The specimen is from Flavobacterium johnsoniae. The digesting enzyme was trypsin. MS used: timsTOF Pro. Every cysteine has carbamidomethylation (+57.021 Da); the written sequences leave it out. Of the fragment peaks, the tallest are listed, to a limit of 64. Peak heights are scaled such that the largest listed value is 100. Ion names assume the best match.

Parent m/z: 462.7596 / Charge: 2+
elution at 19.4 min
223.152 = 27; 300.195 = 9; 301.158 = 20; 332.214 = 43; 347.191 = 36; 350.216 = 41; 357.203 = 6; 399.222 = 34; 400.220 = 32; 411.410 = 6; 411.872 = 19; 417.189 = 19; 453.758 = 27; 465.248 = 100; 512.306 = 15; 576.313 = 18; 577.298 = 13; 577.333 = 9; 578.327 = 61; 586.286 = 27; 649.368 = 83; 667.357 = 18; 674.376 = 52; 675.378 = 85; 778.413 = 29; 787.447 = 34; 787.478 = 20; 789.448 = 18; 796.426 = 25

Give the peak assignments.
347.191 is y3, 674.376 is y6, 787.447 is y7, 350.216 is b3, 465.248 is b4, 578.327 is b5, 649.368 is b6, 778.413 is b7, 332.214 is b3-H2O, 223.152 is a2, 453.758 is precursor-H2O++, 399.222 is internal VDIA

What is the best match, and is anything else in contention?
HIVDIAEK, 0.99

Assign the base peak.
m/z 465.248 = b4; the first 4 residues (HIVD), charge 1+.

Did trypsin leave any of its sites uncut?
Zero.

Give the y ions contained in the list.
y3, y6 and y7.

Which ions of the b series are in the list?
b3, b4, b5, b6 and b7.